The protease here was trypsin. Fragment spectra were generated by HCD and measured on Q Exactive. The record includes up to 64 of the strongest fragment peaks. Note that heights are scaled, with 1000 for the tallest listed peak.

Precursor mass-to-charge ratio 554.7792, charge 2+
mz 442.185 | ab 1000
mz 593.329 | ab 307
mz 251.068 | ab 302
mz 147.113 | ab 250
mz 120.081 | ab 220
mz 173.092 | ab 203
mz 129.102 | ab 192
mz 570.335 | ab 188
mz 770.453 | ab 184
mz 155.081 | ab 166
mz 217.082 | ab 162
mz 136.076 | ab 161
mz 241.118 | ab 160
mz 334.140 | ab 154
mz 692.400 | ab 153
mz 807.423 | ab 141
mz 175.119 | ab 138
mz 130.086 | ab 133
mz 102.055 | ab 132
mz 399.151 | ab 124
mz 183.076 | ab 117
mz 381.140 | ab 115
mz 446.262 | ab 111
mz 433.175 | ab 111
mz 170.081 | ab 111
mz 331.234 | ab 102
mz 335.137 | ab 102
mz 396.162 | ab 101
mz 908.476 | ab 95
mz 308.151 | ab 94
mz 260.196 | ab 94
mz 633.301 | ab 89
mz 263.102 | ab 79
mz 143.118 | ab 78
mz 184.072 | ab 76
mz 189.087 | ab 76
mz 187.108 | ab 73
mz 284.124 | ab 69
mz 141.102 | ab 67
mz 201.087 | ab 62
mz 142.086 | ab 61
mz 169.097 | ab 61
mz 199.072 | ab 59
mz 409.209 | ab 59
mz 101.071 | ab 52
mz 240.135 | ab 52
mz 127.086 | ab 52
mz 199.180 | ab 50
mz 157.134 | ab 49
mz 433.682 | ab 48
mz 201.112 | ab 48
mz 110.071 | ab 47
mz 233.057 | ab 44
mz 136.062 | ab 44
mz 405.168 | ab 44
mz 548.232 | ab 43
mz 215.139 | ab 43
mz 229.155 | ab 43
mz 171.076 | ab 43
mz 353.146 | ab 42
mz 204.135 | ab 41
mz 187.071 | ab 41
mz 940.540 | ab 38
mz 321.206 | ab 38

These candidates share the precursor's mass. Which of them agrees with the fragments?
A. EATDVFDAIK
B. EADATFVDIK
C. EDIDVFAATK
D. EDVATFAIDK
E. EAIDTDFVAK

Choice A, EATDVFDAIK. b and y ions with a match: 9 for A, 4 for B, 1 for C, 3 for D and 3 for E.

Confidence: 99%
Peak assignments: 147.11 y1, 260.20 y2, 331.23 y3, 446.26 y4, 593.33 y5, 692.40 y6, 807.42 y7, 908.48 y8, 201.09 b2, 129.10 y1-H2O, 130.09 y1-NH3, 183.08 b2-H2O, 284.12 b3-H2O, 399.15 b4-H2O, 102.06 a1, 173.09 a2, 334.14 int FDA, 120.08 Imm-F